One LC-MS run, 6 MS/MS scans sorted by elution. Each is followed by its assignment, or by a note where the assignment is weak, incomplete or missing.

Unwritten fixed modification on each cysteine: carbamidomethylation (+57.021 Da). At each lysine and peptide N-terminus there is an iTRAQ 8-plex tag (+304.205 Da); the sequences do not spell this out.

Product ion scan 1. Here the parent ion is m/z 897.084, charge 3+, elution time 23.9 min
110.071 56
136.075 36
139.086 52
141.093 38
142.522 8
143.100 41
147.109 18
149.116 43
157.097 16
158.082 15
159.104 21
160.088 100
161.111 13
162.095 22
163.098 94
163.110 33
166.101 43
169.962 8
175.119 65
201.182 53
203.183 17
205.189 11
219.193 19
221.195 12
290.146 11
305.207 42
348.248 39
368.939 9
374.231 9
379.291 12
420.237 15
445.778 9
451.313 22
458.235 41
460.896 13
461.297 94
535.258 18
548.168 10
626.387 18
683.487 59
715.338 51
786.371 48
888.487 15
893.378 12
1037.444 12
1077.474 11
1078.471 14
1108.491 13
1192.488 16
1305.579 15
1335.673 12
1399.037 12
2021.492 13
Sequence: DDENN(deam)ANNLYIANHAGAEPADR (possible, 60%); else DDEN(deam)NANNLYIANHAGAEPADR (unlikely, 35%)
The site of the modification is ambiguous.
Fragment annotation, taking the likeliest candidate: imm H = 110.071; imm Y = 136.075; y1 = 175.119; y2 = 290.146; b1 = 420.237; y4 = 458.235; b2 = 535.258; y7 = 715.338; y8 = 786.371; b5 = 893.378; b7 = 1078.471; b8 = 1192.488; b9 = 1305.579

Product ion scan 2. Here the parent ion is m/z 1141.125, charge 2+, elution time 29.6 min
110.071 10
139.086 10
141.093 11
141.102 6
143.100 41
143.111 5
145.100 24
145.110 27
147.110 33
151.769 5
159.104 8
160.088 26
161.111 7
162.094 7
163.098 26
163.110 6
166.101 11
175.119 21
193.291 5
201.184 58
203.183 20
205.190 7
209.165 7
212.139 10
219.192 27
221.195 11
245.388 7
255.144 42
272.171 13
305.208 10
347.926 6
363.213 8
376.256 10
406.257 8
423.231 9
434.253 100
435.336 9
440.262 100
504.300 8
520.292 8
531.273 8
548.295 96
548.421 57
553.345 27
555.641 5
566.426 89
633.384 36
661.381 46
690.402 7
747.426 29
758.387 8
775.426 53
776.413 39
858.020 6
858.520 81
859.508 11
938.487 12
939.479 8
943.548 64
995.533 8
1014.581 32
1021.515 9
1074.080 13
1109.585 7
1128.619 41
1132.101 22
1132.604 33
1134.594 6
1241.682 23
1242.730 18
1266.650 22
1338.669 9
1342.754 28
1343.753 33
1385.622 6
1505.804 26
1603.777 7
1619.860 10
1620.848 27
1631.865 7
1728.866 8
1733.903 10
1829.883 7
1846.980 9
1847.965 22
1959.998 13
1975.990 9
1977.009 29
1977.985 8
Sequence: ENLNYTLNAPVGHLPAPR selected as M+1 (confident, 99%)
Fragment annotation: imm H = 110.071; y1 = 175.119; y2-NH3 = 255.144; y2 = 272.171; a1 = 406.257; y4-NH3 = 423.231; b1 = 434.253; y4 = 440.262; b2-NH3 = 531.273; b2 = 548.295; y5 = 553.345; a3 = 633.384; b3 = 661.381; y6 = 690.402; y7 = 747.426; b4-NH3 = 758.387; b4 = 775.426; b5 = 938.487; y9 = 943.548; y10 = 1014.581; b6-H2O = 1021.515; y11 = 1128.619; parent-NH3++ = 1132.101; parent-NH3++ isotope = 1132.604; b7-H2O = 1134.594; b8 = 1266.650; y13 = 1342.754; y13 isotope = 1343.753; y14 = 1505.804; y15 = 1619.860; y17 = 1846.980

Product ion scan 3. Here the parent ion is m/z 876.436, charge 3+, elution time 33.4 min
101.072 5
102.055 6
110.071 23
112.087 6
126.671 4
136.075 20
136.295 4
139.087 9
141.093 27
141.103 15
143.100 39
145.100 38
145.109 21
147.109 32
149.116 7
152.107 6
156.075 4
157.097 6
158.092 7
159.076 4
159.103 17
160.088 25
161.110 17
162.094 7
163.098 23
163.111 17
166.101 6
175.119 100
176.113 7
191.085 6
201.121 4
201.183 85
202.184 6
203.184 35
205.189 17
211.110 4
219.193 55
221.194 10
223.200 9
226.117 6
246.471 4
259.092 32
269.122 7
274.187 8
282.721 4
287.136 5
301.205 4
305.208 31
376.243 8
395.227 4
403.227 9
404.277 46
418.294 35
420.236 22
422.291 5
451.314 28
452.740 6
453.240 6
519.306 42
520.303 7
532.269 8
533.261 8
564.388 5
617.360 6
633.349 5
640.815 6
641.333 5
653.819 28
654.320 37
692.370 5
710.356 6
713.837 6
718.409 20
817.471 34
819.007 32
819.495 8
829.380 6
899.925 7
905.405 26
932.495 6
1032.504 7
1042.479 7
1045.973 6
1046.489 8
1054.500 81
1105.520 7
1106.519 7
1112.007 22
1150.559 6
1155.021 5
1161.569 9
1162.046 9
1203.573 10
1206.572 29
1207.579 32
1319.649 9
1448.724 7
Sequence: VN(deam)NRDCLEIGGCDVTTLVER selected as M+2 (probable, 90%)
Fragment annotation: imm E = 102.055; imm R-NH3 = 112.087; y1-NH3 = 158.092; y1 = 175.119; y2-NH3 = 287.136; b4++ = 395.227; y3 = 403.227; b1 = 404.277; b5++ = 452.740; b5++ isotope = 453.240; b2 = 519.306; y5 = 617.360; b3 = 633.349; b8++ = 653.819; b8++ isotope = 654.320; b9++ = 710.356; y6 = 718.409; y7 = 817.471; y8 = 932.495; b6-H2O = 1046.489; b18++ = 1161.569; y11 = 1206.572; y11 isotope = 1207.579; y12 = 1319.649; y13 = 1448.724

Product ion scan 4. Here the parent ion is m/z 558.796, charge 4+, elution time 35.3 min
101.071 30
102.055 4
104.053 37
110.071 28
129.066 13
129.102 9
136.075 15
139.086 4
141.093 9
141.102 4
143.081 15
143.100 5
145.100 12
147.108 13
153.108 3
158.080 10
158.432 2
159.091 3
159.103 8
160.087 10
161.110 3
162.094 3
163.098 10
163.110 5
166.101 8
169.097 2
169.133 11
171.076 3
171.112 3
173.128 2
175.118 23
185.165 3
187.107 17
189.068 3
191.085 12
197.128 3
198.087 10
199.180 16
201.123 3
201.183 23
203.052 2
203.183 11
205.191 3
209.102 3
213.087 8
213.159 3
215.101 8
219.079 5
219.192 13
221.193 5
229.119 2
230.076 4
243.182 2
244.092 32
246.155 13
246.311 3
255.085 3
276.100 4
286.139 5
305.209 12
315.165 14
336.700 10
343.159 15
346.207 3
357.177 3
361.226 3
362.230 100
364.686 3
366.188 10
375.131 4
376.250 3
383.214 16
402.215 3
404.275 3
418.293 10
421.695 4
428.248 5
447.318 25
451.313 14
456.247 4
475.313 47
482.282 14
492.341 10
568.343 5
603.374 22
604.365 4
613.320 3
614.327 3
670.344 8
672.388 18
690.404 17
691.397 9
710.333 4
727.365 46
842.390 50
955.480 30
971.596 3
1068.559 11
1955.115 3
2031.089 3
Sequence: GLQSMGADVLIDGGMVHAR selected as M+1 (confident, 99%)
Fragment annotation: imm Q = 101.071; imm M = 104.053; imm H = 110.071; internal GA = 129.066; y1 = 175.118; internal VL-CO = 185.165; internal DV-CO = 187.107; internal MG = 189.068; internal SM-CO = 191.085; internal ID-CO = 201.123; internal HA = 209.102; internal VL = 213.159; internal DV = 215.101; internal SM = 219.079; internal ID = 229.119; internal DGG = 230.076; internal GAD = 244.092; y2 = 246.155; internal SMG = 276.100; internal ADV = 286.139; cleaved tag = 305.209; internal GADV = 343.159; b1 = 362.230; y3-NH3 = 366.188; internal MGAD = 375.131; y3 = 383.214; y8++ = 421.695; a2 = 447.318; b2 = 475.313; y4 = 482.282; b3 = 603.374; y5 = 613.320; y5 isotope = 614.327; y6 = 670.344; b4-H2O = 672.388; b4 = 690.404; y7-NH3 = 710.333; y7 = 727.365; y8 = 842.390; y9 = 955.480; y10 = 1068.559

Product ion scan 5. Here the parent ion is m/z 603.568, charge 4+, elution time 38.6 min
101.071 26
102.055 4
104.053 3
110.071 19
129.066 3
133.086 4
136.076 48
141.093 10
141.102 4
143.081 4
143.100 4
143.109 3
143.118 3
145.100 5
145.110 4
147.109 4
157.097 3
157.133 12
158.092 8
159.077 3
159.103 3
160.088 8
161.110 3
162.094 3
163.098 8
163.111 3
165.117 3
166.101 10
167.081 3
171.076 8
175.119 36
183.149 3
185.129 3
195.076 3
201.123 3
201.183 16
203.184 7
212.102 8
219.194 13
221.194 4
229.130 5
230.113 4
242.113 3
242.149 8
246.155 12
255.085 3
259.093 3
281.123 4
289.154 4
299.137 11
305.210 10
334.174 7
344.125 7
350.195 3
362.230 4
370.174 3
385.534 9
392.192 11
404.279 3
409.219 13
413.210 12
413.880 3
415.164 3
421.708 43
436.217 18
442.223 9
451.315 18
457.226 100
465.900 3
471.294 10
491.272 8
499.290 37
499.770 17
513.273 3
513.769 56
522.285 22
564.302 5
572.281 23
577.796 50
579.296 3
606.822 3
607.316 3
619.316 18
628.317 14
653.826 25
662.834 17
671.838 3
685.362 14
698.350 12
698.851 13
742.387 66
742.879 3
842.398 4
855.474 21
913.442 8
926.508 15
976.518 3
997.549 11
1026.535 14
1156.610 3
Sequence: GHPMDALQTSAAALGLYYAR selected as M+1 (confident, 99%)
Fragment annotation: imm Q = 101.071; imm M = 104.053; imm H = 110.071; imm Y = 136.076; internal AA = 143.081; internal AL-CO = 157.133; y1-NH3 = 158.092; internal SA = 159.077; y1 = 175.119; internal AL = 185.129; internal QT-H2O = 212.102; y2-NH3 = 229.130; internal QT = 230.113; internal LQ = 242.149; y2 = 246.155; cleaved tag = 305.210; internal GLY = 334.174; internal PMD = 344.125; b1 = 362.230; y3-NH3 = 392.192; y3 = 409.219; internal PMDA = 415.164; b5++ = 421.708; b6++ = 457.226; a2 = 471.294; b2 = 499.290; b7++ = 513.769; y4 = 572.281; b8++ = 577.796; b9-H2O++ = 619.316; b9++ = 628.317; b10-H2O++ = 662.834; b10++ = 671.838; y5 = 685.362; b11-H2O++ = 698.350; b11-NH3++ = 698.851; y6 = 742.387; b12++ = 742.879; b5 = 842.398; y7 = 855.474; b6 = 913.442; y8 = 926.508; y9 = 997.549; b7 = 1026.535

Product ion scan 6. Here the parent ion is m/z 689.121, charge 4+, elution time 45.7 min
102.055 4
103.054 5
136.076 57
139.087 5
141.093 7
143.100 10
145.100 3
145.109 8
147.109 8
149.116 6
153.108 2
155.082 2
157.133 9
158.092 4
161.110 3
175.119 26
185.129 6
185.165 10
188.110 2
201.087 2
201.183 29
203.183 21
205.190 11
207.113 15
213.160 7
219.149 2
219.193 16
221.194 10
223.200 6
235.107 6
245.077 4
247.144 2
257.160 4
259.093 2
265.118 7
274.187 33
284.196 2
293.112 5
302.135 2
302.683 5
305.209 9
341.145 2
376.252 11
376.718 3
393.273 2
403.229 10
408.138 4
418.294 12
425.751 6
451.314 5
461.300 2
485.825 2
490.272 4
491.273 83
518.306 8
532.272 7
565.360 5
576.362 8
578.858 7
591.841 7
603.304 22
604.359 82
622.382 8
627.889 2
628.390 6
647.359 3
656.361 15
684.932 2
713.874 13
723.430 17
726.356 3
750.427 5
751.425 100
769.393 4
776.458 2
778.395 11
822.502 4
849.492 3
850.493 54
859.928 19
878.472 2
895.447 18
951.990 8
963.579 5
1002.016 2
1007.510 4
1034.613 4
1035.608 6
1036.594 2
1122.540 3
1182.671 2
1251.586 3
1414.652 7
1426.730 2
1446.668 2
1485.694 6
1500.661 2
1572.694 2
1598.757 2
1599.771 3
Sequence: ADLFVIAYEDEFKAEEVR selected as M+1 (confident, 99%)
Fragment annotation: imm E = 102.055; imm Y = 136.076; internal IA-CO = 157.133; y1-NH3 = 158.092; y1 = 175.119; internal IA = 185.129; internal VI-CO = 185.165; internal AE = 201.087; internal AY-CO = 207.113; internal VI = 213.160; internal FV-CO = 219.149; internal AY = 235.107; internal ED = 245.077; internal FV = 247.144; y2-NH3 = 257.160; internal EE = 259.093; internal YE-CO = 265.118; y2 = 274.187; internal VIA = 284.196; internal YE = 293.112; cleaved tag = 305.209; b1 = 376.252; y3 = 403.229; internal YED = 408.138; b2 = 491.273; y6++ = 518.306; y4 = 532.272; a3 = 576.362; y7++ = 591.841; y5 = 603.304; b3 = 604.359; y8-H2O++ = 647.359; y8++ = 656.361; y9++ = 713.874; a4 = 723.430; b4 = 751.425; y10-H2O++ = 769.393; y10++ = 778.395; a5 = 822.502; b5 = 850.493; y11++ = 859.928; y12++ = 895.447; y13++ = 951.990; b6 = 963.579; b7 = 1034.613; y6 = 1035.608; y7 = 1182.671; y9 = 1426.730

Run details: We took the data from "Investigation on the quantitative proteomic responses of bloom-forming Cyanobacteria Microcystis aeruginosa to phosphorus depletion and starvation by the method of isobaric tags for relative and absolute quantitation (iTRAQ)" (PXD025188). Sample origin: Microcystis aeruginosa. The study asks how phosphorus limitation changes the proteome of the bloom-forming cyanobacterium Microcystis aeruginosa FACHB-905 and its microcystin production. Cultures were grown for 7 days at 5.4, 0.054 or 0 mg/L phosphorus, and biological replicates were combined in one 8-plex iTRAQ experiment. The runs are the 15 SCX fractions of that single labelled mixture. Sample details: strain: FACHB-905; material: cells; medium: BG-11 with varied phosphorus; time: 7 days; mixed conditions: phosphorus 5.4 mg/L (2 replicates), 0.054 mg/L (3 replicates), 0 mg/L (3 replicates); fraction: SCX fraction 10. Enzyme: trypsin. Instrument used: Q Exactive HF. Fragmentation used: HCD.